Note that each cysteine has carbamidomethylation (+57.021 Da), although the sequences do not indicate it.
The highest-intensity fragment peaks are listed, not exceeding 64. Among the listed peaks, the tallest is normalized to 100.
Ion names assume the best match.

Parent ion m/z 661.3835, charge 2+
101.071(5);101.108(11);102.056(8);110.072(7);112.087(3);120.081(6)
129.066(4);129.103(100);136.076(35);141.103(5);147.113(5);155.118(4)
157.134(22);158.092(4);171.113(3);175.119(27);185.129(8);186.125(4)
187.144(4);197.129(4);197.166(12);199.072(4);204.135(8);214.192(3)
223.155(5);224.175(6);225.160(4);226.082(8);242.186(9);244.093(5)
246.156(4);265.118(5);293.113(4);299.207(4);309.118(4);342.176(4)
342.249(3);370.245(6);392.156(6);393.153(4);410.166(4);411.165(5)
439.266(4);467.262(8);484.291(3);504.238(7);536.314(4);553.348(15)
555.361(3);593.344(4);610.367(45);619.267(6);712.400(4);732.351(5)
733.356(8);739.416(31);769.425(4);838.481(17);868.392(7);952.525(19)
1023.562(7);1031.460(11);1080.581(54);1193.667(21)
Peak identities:
101.071 → internal-GA-CO
101.108 → a1
102.056 → imm(E)
112.087 → imm(R-NH3)
129.066 → internal-GA
157.134 → internal-LA-CO
158.092 → y1-NH3
171.113 → internal-LG
175.119 → y1
185.129 → internal-LA
214.192 → a2
224.175 → b2-H2O
225.160 → b2-NH3
242.186 → b2
246.156 → y2
299.207 → b3
342.176 → internal-GANV
342.249 → a4
370.245 → b4
439.266 → y4-NH3
467.262 → b5-NH3
484.291 → b5
536.314 → y5-NH3
553.348 → y5
593.344 → y6-NH3
610.367 → y6
712.400 → b7
739.416 → y7
769.425 → b8
838.481 → y8
952.525 → y9
1023.562 → y10
1080.581 → y11
1193.667 → y12
ID: KLGANVEGPPLAR - very high
PTMs: none
Elemental formula: C58H100N18O17
Error: +0.8 ppm
Matched intensity: 56%
Bond coverage: 10 of 12
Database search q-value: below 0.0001
Protein match: Lysine--tRNA ligase (lysS, Q7WK46)
Organism: Bordetella bronchiseptica
Order not fixed by the main ion series: P9-L11

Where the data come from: Derived from Bordetella bronchiseptica. Experimental condition: material: cells; medium: Stainer-Scholte medium. Cleavage enzyme: trypsin. These spectra were measured on Q Exactive.